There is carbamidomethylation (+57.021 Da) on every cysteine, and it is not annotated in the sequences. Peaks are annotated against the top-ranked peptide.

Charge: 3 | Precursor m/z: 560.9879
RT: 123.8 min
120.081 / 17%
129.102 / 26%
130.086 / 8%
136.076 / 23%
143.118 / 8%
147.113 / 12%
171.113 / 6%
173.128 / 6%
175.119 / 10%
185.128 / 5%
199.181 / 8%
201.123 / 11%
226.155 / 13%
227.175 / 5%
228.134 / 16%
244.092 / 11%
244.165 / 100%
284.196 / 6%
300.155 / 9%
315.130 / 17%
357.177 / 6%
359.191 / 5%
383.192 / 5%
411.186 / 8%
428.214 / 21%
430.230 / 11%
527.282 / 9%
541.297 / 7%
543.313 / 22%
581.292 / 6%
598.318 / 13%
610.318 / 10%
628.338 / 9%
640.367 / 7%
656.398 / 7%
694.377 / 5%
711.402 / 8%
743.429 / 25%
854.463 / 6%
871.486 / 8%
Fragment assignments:
147.113,y1
244.165,y2
359.191,y3
430.230,y4
543.313,y5
656.398,y6
743.429,y7
871.486,y8
228.134,b2
357.177,b3
428.214,b4
541.297,b5
640.367,b6
711.402,b7
129.102,y1-18
130.086,y1-17
226.155,y2-18
854.463,y8-17
411.186,b4-17
694.377,b7-17
143.118,int VA-28
171.113,int VA
173.128,int SI-28
185.128,int AI
199.181,int II-28
201.123,int SI
227.175,int II
244.092,int NE
284.196,int AIV
300.155,int IAD
315.130,int NEA
Candidates:
  INEAIVAVQSIIADPK, confident, 99%
Modified residues: none | Chemical formula: C75H129N19O24 | Explained intensity: 80% | Observed mass: 1679.942 Da | Order taken from the database: I1-N2

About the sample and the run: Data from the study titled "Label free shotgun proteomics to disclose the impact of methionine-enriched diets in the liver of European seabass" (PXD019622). The biological source of the sample is Dicentrarchus labrax. Experimental condition: material: liver; time: 85 days of feeding. Proteins were cut into peptides with trypsin. The data come from Q Exactive.